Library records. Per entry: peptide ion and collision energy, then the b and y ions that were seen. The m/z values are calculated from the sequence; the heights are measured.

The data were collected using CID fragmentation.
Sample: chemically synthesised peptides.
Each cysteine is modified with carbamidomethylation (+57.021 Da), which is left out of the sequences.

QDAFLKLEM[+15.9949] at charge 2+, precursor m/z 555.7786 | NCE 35
166.053 461 y1
244.093 312 b2
295.096 217 y2
315.130 235 b3
325.183 18 y5^2
352.192 14 b6^2
408.180 300 y3
434.236 78 y7^2
462.198 179 b4
473.256 181 b8^2
491.749 125 y8^2
536.275 999 y4
575.282 99 b5
649.359 450 y5
703.377 42 b6
796.427 71 y6
816.461 70 b7
867.464 39 y7
945.504 68 b8
982.491 9 y8

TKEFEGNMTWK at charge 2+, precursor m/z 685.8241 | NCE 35
230.150 165 b2
318.155 1 b5^2
333.192 89 y2
340.165 2 y5^2
359.193 213 b3
403.688 1 b7^2
433.197 37 y7^2
434.240 95 y3
469.208 2 b8^2
506.261 102 b4
519.732 4 b9^2
565.280 65 y4
571.253 8 y9^2
612.771 18 b10^2
635.300 362 y10^2
635.304 362 b5
679.323 26 y5
692.325 10 b6
736.345 501 y6
806.368 27 b7
865.387 351 y7
937.408 58 b8
1012.456 701 y8
1038.456 92 b9
1141.498 999 y9
1224.535 98 b10
1269.593 1 y10

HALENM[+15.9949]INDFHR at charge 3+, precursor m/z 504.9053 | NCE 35
175.119 68 y1
209.103 90 b2
226.119 7 b4^2
230.127 58 y3^2
283.140 21 b5^2
287.640 25 y4^2
312.178 79 y2
322.187 34 b3
344.662 71 y5^2
356.658 530 b6^2
401.204 90 y6^2
413.200 35 b7^2
451.230 66 b4
459.246 156 y3
470.221 23 b8^2
474.721 76 y7^2
527.735 30 b9^2
531.743 66 y8^2
565.273 222 b5
574.273 233 y4
596.264 33 y9^2
601.269 16 b10^2
652.806 338 y10^2
669.798 149 b11^2
688.316 999 y5
688.325 999 y11^2
712.308 434 b6
801.400 147 y6
825.392 66 b7
939.435 14 b8
948.436 3 y7
1054.462 45 b9
1062.479 2 y8
1191.521 1 y9
1201.531 22 b10

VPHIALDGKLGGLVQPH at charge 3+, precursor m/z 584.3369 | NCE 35
191.098 2 y3^2
197.128 27 b2
224.139 14 b4^2
240.632 3 y4^2
253.130 223 y2
297.174 5 y5^2
316.200 48 b6^2
325.685 3 y6^2
334.187 70 b3
354.195 5 y7^2
373.713 2 b7^2
381.188 47 y3
402.224 6 b8^2
410.737 88 y8^2
447.271 103 b4
466.272 61 b9^2
474.785 21 y9^2
480.257 130 y4
503.296 632 y10^2
518.309 85 b5
522.814 137 b10^2
551.324 999 b11^2
560.809 64 y11^2
579.835 1 b12^2
593.341 44 y5
617.351 120 y12^2
631.393 71 b6
636.377 186 b13^2
650.362 153 y6
652.870 722 y13^2
685.911 115 b14^2
707.383 473 y7
709.412 360 y14^2
746.420 276 b7
749.941 287 b15^2
777.941 570 y15^2
798.467 80 b16^2
803.441 53 b8
820.468 246 y8
826.468 64 y16^2
931.536 85 b9
948.562 5 y9
1005.584 16 y10
1044.620 3 b10
1101.641 2 b11
1120.611 8 y11
1158.663 3 b12
1233.695 2 y12
1271.747 3 b13
1304.732 11 y13
1370.815 1 b14

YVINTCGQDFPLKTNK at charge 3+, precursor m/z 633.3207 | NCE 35
261.156 1 y2
263.139 86 b2
302.195 1 y5^2
350.721 3 y6^2
362.203 2 y3
376.223 22 b3
424.255 37 y7^2
481.769 6 y8^2
490.266 11 b4
490.298 11 y4
545.798 55 y9^2
574.309 27 y10^2
591.314 10 b5
603.382 11 y5
654.324 44 y11^2
700.435 12 y6
704.848 73 y12^2
751.344 4 b6
761.870 256 y13^2
818.412 999 y14^2
819.403 147 b14^2
847.504 9 y7
867.946 32 y15^2
936.424 1 b8
962.531 2 y8
1051.451 6 b9
1090.589 1 y9
1147.611 1 y10
1198.520 3 b10
1408.657 1 b12
1408.689 1 y12

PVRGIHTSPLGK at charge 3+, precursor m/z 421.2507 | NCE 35
147.113 104 y1
159.113 8 y3^2
177.118 4 b3^2
197.128 45 b2
204.134 117 y2
205.629 3 b4^2
251.155 22 y5^2
262.171 19 b5^2
317.218 982 y3
330.701 999 b6^2
370.208 124 y7^2
381.224 293 b7^2
414.271 495 y4
424.741 89 b8^2
473.267 81 b9^2
501.303 350 y5
523.335 234 b5
529.809 973 b10^2
533.312 119 y10^2
558.320 538 b11^2
602.351 627 y6
660.394 131 b6
739.410 11 y7
761.442 17 b7
848.474 46 b8
909.515 6 y9
945.526 3 b9

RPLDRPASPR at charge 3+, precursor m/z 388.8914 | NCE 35
175.119 111 y1
180.106 4 y3^2
184.126 4 b3^2
254.161 78 b2
264.150 37 y5^2
272.172 78 y2
319.690 659 b5^2
342.201 978 y6^2
359.204 87 y3
367.245 74 b3
368.217 59 b6^2
399.714 15 y7^2
403.735 39 b7^2
430.241 93 y4
447.251 157 b8^2
456.257 47 y8^2
482.272 481 b4
495.778 158 b9^2
504.783 999 y9^2
527.294 582 y5
638.373 15 b5
683.395 15 y6
735.426 1 b6

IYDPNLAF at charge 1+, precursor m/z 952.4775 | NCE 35
277.155 1 b2
350.207 2 y3
392.182 7 b3
464.250 8 y4
489.234 2 b4
561.303 232 y5
603.277 56 b5
676.330 104 y6
716.361 493 b6
787.398 999 b7
839.393 4 y7